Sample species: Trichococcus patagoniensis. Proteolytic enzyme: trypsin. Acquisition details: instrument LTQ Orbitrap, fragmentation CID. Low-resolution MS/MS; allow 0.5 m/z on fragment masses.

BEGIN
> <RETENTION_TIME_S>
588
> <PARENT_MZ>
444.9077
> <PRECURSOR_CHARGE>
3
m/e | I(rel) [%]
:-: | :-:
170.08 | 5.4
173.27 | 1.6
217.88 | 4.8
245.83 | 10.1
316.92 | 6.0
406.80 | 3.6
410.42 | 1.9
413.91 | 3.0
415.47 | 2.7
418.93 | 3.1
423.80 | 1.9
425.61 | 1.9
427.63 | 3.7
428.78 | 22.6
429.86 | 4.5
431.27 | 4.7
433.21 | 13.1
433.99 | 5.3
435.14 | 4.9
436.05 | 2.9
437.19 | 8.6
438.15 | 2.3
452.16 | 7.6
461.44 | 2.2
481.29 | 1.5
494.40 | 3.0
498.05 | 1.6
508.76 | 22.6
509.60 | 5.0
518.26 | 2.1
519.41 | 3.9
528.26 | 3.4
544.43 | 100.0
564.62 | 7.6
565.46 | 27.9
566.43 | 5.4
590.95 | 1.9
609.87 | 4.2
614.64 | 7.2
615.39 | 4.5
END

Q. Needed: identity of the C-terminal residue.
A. R (arginine).

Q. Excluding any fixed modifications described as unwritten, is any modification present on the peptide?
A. No, none to report.

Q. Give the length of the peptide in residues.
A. 12 residues in total.

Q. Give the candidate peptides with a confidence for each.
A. NMALANEKASKR
Confidence in the match: secure

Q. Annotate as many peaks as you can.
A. 217.88 (a2), 245.83 (b2), 316.92 (b3), 437.19 (b8^2+), 452.16 (y8^2+), 508.76 (y9^2+), 544.43 (y10^2+), 609.87 (y11^2+)

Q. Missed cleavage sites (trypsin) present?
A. Yes, 2: after K8 and K11.

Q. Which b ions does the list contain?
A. b2, b3 and b8.

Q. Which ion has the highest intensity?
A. m/z 544.43 is due to y10^2+, that is, the last 10 residues (ALANEKASKR), charge 2+.